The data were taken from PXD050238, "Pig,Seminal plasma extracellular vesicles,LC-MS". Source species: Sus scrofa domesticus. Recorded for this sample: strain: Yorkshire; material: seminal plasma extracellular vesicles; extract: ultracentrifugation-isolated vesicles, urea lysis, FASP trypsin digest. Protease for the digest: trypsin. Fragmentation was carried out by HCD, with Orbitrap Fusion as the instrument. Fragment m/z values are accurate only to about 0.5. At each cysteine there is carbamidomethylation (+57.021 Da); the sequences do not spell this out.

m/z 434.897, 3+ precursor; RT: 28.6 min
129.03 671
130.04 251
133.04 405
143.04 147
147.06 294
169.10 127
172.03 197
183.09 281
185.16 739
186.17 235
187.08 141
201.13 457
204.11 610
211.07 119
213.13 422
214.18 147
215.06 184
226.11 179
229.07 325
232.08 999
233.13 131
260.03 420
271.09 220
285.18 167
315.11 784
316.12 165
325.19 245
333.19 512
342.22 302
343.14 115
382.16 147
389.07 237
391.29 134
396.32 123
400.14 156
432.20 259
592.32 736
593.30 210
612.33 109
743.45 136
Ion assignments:
* 147.06 = y1
* 204.11 = y2
* 333.19 = y3
* 432.20 = y4
* 592.32 = y5
* 213.13 = b2
* 342.22 = b3
* 612.33 = b6
* 129.03 = y1-H2O
* 185.16 = a2
* 593.30 = y5 M+1
Best match: IVEVNGVCVEGK (99%)
Modified residues: only the fixed ones; Calculated mass: 1301.6649 Da; Explained intensity: 40%; Backbone bonds with an ion: 8 of 11; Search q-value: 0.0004; Residues the ladder does not order: I1-V2, V4-G6